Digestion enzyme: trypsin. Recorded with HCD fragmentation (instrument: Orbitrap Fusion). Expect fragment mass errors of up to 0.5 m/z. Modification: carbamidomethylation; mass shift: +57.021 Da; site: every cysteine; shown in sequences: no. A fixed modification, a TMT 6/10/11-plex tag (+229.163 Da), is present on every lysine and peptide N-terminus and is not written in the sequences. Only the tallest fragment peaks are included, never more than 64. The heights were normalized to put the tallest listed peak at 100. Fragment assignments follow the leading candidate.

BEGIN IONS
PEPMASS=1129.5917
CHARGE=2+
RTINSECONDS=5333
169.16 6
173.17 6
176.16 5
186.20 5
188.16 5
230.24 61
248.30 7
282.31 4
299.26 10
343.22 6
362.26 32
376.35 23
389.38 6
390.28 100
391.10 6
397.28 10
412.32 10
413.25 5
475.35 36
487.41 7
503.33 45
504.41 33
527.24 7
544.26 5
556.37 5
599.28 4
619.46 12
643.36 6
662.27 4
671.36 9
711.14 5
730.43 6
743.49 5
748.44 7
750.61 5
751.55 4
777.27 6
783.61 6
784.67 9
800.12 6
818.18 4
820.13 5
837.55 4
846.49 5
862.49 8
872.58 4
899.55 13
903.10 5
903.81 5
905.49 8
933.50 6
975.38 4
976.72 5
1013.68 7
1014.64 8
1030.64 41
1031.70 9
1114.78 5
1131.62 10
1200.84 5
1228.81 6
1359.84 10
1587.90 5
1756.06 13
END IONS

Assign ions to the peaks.
376.35 -> y1 +K; 504.41 -> y2 +Q; 619.46 -> y3 +D; 748.44 -> y4 +E; 862.49 -> y5 +N; 933.50 -> y6 +A; 1030.64 -> y7 +P; 1131.62 -> y8 +T; 1359.84 -> y10 +S[Formyl]L; 1587.90 -> y12 +LD; 1756.06 -> y14 +PA; 390.28 -> b1 +C; 503.33 -> b2 +I; 671.36 -> b4 +PA; 784.67 -> b5 +L; 899.55 -> b6 +D; 1014.64 -> b7 +S[Formyl]; 1228.81 -> b9 +LT; 487.41 -> y2-NH3; 730.43 -> y4-H2O; 1013.68 -> y7-NH3; 1114.78 -> y8-NH3; 362.26 -> a1; 475.35 -> a2; 643.36 -> a4; 391.10 -> b1 13C; 1031.70 -> y7 13C

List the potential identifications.
CIPALDS[Formyl]LTPANEDQK 90%

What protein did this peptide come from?
60 kDa heat shock protein, mitochondrial (HSPD1, P10809), residues 447 to 462.

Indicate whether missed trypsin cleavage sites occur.
The peptide contains none.

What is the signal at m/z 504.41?
The peak at m/z 504.41 belongs to y2, i.e. the last 2 residues (QK), charge 1+.

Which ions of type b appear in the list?
b1, b2, b4, b5, b6, b7 and b9.